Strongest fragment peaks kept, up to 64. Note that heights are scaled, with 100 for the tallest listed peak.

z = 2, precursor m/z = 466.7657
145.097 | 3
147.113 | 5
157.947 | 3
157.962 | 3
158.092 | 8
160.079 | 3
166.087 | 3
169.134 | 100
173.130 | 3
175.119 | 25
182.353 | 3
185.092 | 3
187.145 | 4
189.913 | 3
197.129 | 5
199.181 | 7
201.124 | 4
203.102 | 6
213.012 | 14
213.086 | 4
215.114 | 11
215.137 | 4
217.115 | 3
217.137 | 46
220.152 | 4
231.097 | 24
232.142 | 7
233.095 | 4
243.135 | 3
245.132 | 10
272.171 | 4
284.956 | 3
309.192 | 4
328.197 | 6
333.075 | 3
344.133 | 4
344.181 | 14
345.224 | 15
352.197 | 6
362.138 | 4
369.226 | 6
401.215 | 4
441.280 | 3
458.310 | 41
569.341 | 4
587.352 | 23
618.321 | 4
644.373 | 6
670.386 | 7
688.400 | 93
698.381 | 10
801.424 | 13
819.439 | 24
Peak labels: 175.12 is y1, 232.14 is y2, 345.22 is y3, 458.31 is y4, 587.35 is y5, 688.40 is y6, 819.44 is y7, 245.13 is b2, 158.09 is y1-NH3, 215.11 is y2-NH3, 328.20 is y3-NH3, 441.28 is y4-NH3, 569.34 is y5-H2O, 670.39 is y6-H2O, 801.42 is y7-H2O, 401.22 is y7-H2O(2+), 217.14 is a2, 203.10 is internal TE-CO, 213.09 is internal TE-H2O, 215.14 is internal EI-CO, 231.10 is internal TE, 233.10 is internal MT, 243.14 is internal EI, 344.18 is internal TEI, 362.14 is internal MTE
Top candidate: LMTEILGR, probability 99%
Chemical formula: C40H73N11O12S
Calculated mass: 931.5161 Da
Precursor mass error: +0.8 ppm
Bonds covered: 7 of 7
From protein: Cleavage and polyadenylation specificity factor subunit 5 (NUDT21, O43809)
Position in protein: 124-131
Taxon: Homo sapiens
Precursor neutral mass: 931.517 Da

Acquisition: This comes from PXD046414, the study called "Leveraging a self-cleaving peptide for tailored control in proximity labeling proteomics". Sample species: Homo sapiens. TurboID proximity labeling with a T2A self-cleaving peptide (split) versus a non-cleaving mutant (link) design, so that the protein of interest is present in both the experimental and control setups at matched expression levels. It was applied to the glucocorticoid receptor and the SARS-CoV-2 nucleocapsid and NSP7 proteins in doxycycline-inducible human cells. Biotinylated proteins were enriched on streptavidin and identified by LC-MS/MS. Sample details: material: cells; extract: streptavidin pull-down of biotinylated proteins. Digestion enzyme: trypsin. The measurements were made on Q Exactive HF. Fragment m/z values are singly charged equivalents where a charge could be assigned, and as recorded otherwise.